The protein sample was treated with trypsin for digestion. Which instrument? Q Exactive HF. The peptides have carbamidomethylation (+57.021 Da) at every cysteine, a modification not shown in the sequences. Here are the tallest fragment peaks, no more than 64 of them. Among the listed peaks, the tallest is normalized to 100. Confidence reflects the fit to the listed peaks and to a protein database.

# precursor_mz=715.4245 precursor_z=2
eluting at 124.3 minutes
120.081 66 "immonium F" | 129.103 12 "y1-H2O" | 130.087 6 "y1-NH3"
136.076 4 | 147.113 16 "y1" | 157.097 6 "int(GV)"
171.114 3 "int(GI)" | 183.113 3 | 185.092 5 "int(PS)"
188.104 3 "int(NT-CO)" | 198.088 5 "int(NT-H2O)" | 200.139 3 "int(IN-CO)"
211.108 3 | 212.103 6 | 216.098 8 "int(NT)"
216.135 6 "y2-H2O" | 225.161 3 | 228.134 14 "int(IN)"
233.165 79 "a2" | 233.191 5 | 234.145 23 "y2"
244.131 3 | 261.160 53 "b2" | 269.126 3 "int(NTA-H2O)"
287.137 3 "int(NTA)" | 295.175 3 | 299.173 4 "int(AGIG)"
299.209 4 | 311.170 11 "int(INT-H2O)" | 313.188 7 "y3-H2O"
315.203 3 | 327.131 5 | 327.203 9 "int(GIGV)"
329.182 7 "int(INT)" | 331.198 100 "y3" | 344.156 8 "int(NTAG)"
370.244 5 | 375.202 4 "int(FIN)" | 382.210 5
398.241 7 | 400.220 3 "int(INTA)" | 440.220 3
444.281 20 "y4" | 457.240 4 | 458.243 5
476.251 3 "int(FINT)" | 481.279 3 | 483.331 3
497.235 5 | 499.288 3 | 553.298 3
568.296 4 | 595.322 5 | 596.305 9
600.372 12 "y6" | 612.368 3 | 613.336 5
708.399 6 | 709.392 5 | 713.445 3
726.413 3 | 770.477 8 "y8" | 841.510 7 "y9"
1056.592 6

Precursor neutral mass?
Applying (m/z − 1.00728) × 2 yields 1428.834 Da.

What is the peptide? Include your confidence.
* IFINTAGIGVIPSK | almost certain

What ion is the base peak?
m/z 331.198 is assigned as y3, that is, the last 3 residues (PSK), charge 1+.